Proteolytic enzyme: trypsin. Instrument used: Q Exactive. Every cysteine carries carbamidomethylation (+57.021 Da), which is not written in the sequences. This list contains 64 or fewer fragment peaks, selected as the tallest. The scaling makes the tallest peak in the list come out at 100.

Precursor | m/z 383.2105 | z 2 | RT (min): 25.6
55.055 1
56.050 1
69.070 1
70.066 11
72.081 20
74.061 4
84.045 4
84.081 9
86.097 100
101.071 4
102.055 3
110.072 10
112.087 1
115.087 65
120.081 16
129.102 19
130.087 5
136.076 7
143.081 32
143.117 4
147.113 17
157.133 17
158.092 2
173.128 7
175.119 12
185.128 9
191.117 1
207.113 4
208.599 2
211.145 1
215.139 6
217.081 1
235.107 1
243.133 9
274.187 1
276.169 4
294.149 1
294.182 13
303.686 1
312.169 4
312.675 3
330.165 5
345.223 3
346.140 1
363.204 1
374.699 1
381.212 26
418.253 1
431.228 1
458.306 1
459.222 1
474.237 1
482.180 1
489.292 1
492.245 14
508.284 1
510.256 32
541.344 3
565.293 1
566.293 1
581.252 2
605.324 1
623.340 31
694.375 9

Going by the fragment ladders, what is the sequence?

Taking the precursor at m/z 383.2105 with its charge of 2+, we get a neutral mass of 764.406 Da.

Start at 19.018 (water plus a proton) and follow the y series from the C-terminus:
y1 147.113: +128.095 = K
y2 294.182: +147.069 = F
y3 381.212: +87.030 = S
y4 510.256: +129.044 = E
y5 623.340: +113.084 = L/I
y6 694.375: +71.035 = A
Delta (MH+ - last y): 71.04 = A

The peptide matched here is AAIESFK; its mass is calculated as 764.407 Da. Note that the steps do not separate L from I.

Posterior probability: 99%
Peaks accounted for:
| m/z | ion |
|---|---|
| 84.045 | immonium E-H2O |
| 84.081 | immonium K-NH3 |
| 86.097 | immonium L/I |
| 102.055 | immonium E |
| 115.087 | a_2 |
| 120.081 | immonium F |
| 129.102 | y_1-H2O |
| 130.087 | y_1-NH3 |
| 143.081 | b_2 |
| 147.113 | y_1 |
| 157.133 | internal AI-CO |
| 185.128 | internal AI |
| 207.113 | internal SF-CO |
| 215.139 | internal IE-CO |
| 217.081 | internal ES |
| 235.107 | internal SF |
| 243.133 | internal IE |
| 276.169 | y_2-H2O |
| 294.182 | y_2 |
| 330.165 | internal IES |
| 363.204 | y_3-H2O |
| 374.699 | p-NH3(2+) |
| 381.212 | y_3 |
| 492.245 | y_4-H2O |
| 510.256 | y_4 |
| 605.324 | y_5-H2O |
| 623.340 | y_5 |
| 694.375 | y_6 |